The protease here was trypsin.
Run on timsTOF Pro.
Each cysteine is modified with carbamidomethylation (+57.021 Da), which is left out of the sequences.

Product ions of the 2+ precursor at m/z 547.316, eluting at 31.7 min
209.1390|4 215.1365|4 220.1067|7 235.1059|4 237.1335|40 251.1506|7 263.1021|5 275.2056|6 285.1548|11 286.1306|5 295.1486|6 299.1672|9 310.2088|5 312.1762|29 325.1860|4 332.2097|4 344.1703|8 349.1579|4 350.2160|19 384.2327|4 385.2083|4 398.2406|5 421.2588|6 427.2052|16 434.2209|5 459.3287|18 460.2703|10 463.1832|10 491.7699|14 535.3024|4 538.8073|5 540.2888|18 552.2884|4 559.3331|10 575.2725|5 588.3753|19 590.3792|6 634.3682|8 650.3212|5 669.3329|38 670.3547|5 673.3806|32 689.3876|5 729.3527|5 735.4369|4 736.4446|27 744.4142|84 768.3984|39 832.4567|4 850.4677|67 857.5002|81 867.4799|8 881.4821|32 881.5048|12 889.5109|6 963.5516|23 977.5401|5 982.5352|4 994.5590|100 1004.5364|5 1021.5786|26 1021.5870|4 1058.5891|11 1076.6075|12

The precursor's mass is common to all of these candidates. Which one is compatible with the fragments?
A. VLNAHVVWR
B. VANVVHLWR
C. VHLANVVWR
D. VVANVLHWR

Which one? C, VHLANVVWR. Matched b and y ions per candidate: 7 for A, 3 for B, 11 for C and 2 for D.

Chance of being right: 99%
Labelled peaks: 994.5590 y8, 744.4142 y6, 857.5002 y7, 237.1335 b2, 673.3806 y5, 350.2160 b3, 285.1548 internal ANV, 559.3331 y4, 460.2703 y3, 634.3682 b6, 344.1703 y2-17, 251.1506 internal HL, 421.2588 b4, 398.2406 internal LANV, 538.8073 p-17^2, 977.5401 y8-17, 332.2097 b3-18, 535.3024 b5, 209.1390 a2
Further peaks fit a co-eluting peptide: LTLVELDHR (2+), giving 312.1762 y2, 427.2052 y3, 540.2888 y4, 669.3329 y5, 768.3984 y6, 881.4821 y7, 982.5352 y8